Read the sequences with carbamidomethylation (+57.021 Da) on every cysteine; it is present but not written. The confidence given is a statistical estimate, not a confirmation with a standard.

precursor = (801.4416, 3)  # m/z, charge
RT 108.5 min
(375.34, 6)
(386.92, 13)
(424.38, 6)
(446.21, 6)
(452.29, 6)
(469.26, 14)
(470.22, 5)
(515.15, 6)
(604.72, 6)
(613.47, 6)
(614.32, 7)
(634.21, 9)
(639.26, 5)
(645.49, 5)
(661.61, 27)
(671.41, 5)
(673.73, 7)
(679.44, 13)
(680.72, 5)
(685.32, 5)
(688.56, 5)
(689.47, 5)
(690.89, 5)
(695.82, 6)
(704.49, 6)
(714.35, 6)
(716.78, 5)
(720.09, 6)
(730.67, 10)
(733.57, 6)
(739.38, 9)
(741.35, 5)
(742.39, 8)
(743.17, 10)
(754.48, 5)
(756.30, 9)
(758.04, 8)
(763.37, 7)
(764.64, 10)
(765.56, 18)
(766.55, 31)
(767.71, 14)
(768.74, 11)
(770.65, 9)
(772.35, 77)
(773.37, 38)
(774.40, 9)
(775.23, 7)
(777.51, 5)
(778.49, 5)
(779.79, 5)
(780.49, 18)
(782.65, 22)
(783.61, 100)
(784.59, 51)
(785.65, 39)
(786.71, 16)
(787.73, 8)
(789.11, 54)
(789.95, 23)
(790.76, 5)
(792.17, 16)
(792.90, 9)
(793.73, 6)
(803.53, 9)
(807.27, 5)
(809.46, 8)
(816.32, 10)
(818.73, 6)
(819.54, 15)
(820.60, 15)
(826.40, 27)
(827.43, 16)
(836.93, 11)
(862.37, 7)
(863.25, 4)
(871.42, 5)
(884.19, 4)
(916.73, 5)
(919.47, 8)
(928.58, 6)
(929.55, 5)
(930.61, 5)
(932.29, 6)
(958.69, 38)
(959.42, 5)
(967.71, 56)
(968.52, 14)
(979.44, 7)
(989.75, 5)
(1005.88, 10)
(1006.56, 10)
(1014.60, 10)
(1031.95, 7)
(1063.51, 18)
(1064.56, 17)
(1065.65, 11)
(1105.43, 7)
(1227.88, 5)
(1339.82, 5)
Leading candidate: AGLNLPLFPTTTIGSFPQTASIR 99%
Modifications: none
Formula: C110H176N28O32
Precursor mass error: +1.0 ppm
Matched intensity: 34%
Bond coverage: 10 of 22
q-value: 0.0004
Order taken from the database: A1-L5, P6-L7, P9-T11, T12-I13, G14-S15, P17-Q18, S21-R23
Fragment matches:
* 386.92 = y7²⁺
* 446.21 = y4
* 469.26 = b5
* 470.22 = b5 M+1
* 639.26 = y12²⁺
* 679.44 = b7
* 742.39 = b15²⁺
* 772.35 = y7
* 773.37 = y7 M+1
* 789.11 = y15²⁺
* 809.46 = b8-NH3
* 816.32 = b16²⁺
* 826.40 = b8
* 827.43 = b8 M+1
* 862.37 = y16²⁺
* 928.58 = b18²⁺
* 958.69 = y18-H2O²⁺
* 967.71 = y18²⁺
* 1006.56 = y9 or b10-H2O
* 1014.60 = b20²⁺
* 1063.51 = y10
* 1339.82 = b13

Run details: Digest: trypsin. How were the spectra acquired? On LTQ Orbitrap Velos, using CID. Fragments were measured at unit resolution, so match them within 0.5 m/z.